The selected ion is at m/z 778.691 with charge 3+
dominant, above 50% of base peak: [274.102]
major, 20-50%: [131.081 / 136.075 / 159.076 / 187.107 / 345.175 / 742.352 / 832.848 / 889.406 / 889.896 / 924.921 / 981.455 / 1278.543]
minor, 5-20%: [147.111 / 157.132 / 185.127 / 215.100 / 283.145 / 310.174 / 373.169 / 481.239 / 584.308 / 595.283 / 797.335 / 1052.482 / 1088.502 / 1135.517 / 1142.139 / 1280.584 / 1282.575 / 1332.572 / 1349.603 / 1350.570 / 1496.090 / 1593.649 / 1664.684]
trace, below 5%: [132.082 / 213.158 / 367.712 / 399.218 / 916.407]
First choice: not identified
Observed mass: 2333.051 Da

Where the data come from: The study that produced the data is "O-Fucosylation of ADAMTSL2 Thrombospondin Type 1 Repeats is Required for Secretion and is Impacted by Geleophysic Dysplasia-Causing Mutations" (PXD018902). Species of origin: Mus musculus. Experimental condition: strain: HEK293T (expression host); material: purified recombinant ADAMTSL2-Myc-6xHis protein. Digest: trypsin. The peptide ions were fragmented by HCD; the mass spectrometer was Q Exactive.